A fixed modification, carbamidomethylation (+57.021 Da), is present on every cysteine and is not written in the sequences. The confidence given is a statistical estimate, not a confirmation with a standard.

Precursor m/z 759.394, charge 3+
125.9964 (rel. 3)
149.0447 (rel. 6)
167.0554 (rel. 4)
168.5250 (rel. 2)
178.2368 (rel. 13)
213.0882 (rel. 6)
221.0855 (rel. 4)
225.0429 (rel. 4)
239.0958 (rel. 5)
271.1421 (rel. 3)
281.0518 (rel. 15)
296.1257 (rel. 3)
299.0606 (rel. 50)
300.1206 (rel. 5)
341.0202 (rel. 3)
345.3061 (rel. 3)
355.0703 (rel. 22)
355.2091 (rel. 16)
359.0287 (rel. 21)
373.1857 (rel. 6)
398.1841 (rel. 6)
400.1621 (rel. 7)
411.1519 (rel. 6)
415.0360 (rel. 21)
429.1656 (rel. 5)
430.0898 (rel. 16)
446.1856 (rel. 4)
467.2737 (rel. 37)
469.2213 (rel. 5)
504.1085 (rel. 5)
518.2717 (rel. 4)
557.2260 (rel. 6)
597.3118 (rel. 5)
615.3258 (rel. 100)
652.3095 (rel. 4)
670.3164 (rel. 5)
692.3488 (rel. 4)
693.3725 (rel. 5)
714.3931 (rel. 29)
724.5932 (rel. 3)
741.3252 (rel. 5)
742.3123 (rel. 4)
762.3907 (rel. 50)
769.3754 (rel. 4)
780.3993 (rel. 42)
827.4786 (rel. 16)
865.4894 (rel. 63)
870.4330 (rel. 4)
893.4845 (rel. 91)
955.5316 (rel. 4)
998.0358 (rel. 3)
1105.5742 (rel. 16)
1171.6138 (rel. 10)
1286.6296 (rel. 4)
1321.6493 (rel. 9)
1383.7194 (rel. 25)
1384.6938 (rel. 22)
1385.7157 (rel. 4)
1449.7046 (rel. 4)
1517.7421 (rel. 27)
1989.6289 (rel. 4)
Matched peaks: 615.3258 = y(5) | 893.4845 = b(8) | 865.4894 = a(8) | 762.3907 = b(7)-H2O | 780.3993 = b(7) | 467.2737 = b(4) | 714.3931 = y(6) | 1105.5742 = b(10) | 355.2091 = y(3) | 827.4786 = y(7) | 1171.6138 = y(10) | 1321.6493 = b(12) | 398.1841 = PYH internal | 213.0882 = PD internal | 693.3725 = b(6) | 469.2213 = PYHA internal | 300.1206 = PDS internal | 429.1656 = PDSE internal | 518.2717 = y(4) | 955.5316 = y(8) | 692.3488 = y(12)++ | 1449.7046 = b(13) | 1286.6296 = y(11)
Possible identities: {"RVPNPESIPDSEQLVPYHAK": "99%"}
Elemental formula: C101H158N28O32
Calculated monoisotopic mass: 2275.1597 Da
Order not fixed by the main ion series: R1-N4, P5-E6, S11-E12, H18-K20

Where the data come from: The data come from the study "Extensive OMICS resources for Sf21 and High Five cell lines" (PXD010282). The study covers Spodoptera frugiperda and Trichoplusia ni. The digesting enzyme was trypsin. Fragments with a clear isotope pattern were recalculated as singly charged ions.